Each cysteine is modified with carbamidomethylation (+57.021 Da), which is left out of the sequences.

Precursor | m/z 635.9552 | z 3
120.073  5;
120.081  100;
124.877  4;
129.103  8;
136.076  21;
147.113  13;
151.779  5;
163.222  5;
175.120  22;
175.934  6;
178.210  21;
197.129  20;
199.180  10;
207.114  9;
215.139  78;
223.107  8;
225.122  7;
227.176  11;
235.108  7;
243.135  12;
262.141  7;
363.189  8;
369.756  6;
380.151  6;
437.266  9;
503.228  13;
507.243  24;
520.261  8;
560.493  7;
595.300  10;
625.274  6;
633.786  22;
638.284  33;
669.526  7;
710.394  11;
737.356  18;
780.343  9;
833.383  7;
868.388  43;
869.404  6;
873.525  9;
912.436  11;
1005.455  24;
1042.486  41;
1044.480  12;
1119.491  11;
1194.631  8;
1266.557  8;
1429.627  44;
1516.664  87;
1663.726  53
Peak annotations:
imm. F	120.08
y1-H2O	129.10
imm. Y	136.08
y1	147.11
internal-FS-CO	207.11
a2	215.14
b2-H2O	225.12
internal-FS	235.11
b2	243.14
y2	262.14
y3	363.19
y9++	503.23
y5	507.24
y11-NH3++	625.27
y11++	633.79
y6	638.28
y7	737.36
y8	868.39
y9	1005.46
y10	1119.49
y11	1266.56
y12	1429.63
y13	1516.66
y14	1663.73
Candidate: ELFSYFNHMVMGSTDK (99%)
PTMs: none
Mass error: +0.0 ppm
Matched intensity: 70%
Bond coverage: 13 of 15
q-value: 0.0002
Protein: Probable pseudouridine-5'-phosphatase (LOC113492963, A0A7E5VE09)
Neutral mass: 1904.844 Da

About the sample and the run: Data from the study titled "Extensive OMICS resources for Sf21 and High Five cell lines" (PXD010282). Organisms in this study: Spodoptera frugiperda and Trichoplusia ni. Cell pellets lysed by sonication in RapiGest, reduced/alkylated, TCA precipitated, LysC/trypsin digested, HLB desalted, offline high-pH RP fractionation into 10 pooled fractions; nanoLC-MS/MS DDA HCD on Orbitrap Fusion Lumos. Proteins were subjected to digestion with trypsin. Fragment peaks have been charge-reduced to 1+ wherever their charge could be determined.